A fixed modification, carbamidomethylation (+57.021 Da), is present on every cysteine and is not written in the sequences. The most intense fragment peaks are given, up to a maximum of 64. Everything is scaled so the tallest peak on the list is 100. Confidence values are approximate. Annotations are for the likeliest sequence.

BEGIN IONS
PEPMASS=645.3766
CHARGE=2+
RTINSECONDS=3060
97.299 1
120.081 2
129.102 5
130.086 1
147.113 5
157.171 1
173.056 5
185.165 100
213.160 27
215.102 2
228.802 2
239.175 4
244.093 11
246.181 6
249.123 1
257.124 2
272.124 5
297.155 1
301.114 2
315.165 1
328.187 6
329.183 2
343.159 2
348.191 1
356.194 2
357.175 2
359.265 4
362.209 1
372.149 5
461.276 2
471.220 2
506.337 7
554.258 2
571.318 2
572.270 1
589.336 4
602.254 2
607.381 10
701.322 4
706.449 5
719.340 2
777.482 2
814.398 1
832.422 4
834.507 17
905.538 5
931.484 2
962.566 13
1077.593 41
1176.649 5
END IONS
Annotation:
mz,ion
120.081,F immonium
129.102,y1-H2O
130.086,y1-NH3
147.113,y1
173.056,internal-DG
185.165,a2
213.160,b2
215.102,internal-VD
244.093,internal-DGA
246.181,y2
249.123,internal-TF
257.124,internal-GAGA
272.124,internal-VDG
301.114,internal-DGAG
328.187,b3
329.183,internal-GAVT
343.159,internal-VDGA
348.191,internal-VTF
359.265,y3
362.209,internal-TFL
461.276,internal-VTFL
506.337,y4
607.381,y5
706.449,y6
777.482,y7
834.507,y8
905.538,y9
931.484,b10
962.566,y10
1077.593,y11
Peptide candidates:
1. IVDGAGAVTFLVK | secure
PTMs: none
Formula: C60H100N14O17
Mass error: -0.3 ppm
Backbone bonds with an ion: 11 of 12
From protein: Dihydrolipoyllysine-residue succinyltransferase component of 2-oxoglutarate dehydrogenase complex (sucB, A0A0H3C529)
Location: 375-387

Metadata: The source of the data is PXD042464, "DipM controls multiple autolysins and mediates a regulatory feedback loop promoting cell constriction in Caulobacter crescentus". The specimen is from Caulobacter vibrioides. The sample: strain: NA1000 derivative; material: cells; extract: anti-FLAG co-immunoprecipitation after formaldehyde crosslinking. The proteins were cleaved with trypsin. Fragmentation by HCD; spectra measured on Q Exactive Plus.